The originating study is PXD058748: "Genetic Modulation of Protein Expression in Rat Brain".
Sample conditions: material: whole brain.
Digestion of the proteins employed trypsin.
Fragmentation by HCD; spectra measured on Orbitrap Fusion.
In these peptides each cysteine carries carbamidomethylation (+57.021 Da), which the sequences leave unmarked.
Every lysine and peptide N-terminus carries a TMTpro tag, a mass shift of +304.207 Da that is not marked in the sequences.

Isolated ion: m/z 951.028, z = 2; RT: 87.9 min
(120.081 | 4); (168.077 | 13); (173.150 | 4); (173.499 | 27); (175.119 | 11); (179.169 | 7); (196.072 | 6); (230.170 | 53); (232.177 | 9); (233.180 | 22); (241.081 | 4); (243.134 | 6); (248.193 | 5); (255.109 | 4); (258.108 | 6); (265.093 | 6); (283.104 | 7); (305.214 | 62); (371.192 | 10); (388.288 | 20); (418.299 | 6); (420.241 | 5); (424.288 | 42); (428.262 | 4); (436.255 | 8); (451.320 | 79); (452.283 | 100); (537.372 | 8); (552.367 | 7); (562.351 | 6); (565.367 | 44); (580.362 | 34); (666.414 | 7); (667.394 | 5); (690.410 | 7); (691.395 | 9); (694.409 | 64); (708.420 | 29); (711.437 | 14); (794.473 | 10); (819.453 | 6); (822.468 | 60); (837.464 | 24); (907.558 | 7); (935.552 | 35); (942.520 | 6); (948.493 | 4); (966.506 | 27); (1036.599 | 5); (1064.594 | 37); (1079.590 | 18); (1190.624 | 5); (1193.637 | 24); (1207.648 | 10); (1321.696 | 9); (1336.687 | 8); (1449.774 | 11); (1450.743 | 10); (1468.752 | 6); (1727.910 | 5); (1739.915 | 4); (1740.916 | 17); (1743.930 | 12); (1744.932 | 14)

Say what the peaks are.
451.320  y(1) +K
580.362  y(2) +E
708.420  y(3) +Q
837.464  y(4) +E
966.506  y(5) +E
1079.590  y(6) +L
1207.648  y(7) +Q
1336.687  y(8) +E
1449.774  y(9) +L
452.283  b(1) +F
565.367  b(2) +L
694.409  b(3) +E
822.468  b(4) +Q
935.552  b(5) +L
1064.594  b(6) +E
1193.637  b(7) +E
1321.696  b(8) +Q
1450.743  b(9) +E
562.351  y(2)-H2O
690.410  y(3)-H2O
691.395  y(3)-NH3
819.453  y(4)-H2O
948.493  y(5)-H2O
1190.624  y(7)-NH3
424.288  a(1)
537.372  a(2)
666.414  a(3)
794.473  a(4)
907.558  a(5)
1036.599  a(6)
942.520  prec-NH3^2+
243.134  int(LE)
258.108  int(EQ)
371.192  int(LEQ)
120.081  imm F
305.214  intact tag

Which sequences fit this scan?
FLEQLEEQEK
Chance of being right: 99%
Close rivals: none found

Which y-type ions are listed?
y1, y2, y3, y4, y5, y6, y7, y8 and y9.

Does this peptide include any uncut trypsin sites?
Missed cleavages: none.

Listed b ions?
b1, b2, b3, b4, b5, b6, b7, b8 and b9.

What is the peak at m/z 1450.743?
It is b(9) at m/z 1450.743: the first 9 residues (FLEQLEEQE), charge 1+.